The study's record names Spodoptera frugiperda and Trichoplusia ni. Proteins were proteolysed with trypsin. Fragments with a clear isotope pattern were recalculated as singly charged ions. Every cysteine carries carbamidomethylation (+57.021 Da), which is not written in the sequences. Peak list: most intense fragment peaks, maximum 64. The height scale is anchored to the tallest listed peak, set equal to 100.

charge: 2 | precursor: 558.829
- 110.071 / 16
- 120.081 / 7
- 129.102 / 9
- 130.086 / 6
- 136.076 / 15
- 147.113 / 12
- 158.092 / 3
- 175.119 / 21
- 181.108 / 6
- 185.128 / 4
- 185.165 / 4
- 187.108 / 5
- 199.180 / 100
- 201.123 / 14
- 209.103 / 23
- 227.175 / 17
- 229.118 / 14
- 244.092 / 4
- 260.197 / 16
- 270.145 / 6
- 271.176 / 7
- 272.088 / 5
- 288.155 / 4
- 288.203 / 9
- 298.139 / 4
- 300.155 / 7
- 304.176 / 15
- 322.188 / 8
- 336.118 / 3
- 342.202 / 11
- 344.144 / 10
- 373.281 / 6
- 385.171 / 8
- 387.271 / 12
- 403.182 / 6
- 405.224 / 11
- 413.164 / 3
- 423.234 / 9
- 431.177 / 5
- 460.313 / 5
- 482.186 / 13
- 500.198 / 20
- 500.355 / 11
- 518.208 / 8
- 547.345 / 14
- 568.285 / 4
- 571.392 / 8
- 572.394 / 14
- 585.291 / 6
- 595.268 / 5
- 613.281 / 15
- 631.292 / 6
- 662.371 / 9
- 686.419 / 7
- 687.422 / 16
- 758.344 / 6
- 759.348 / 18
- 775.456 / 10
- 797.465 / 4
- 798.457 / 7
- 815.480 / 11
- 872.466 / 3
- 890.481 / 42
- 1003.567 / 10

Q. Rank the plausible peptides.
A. IIDLDSSIIK (confident, 99%)

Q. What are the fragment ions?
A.
mz,ion
199.18,a2
890.48,y8
227.18,b2
260.20,y2
547.35,y5
147.11,y1
342.20,b3
344.14,internal DLD
775.46,y7
1003.57,y9
662.37,y6
129.10,y1-H2O
270.15,internal SSI-H2O
403.18,internal LDSS
373.28,y3
130.09,y1-NH3
460.31,y4
431.18,internal DLDS
288.16,internal SSI
872.47,y8-H2O

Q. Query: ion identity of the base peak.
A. The peak at m/z 199.180 is assigned to a2, which represents the first 2 residues (II), charge 1+, minus CO.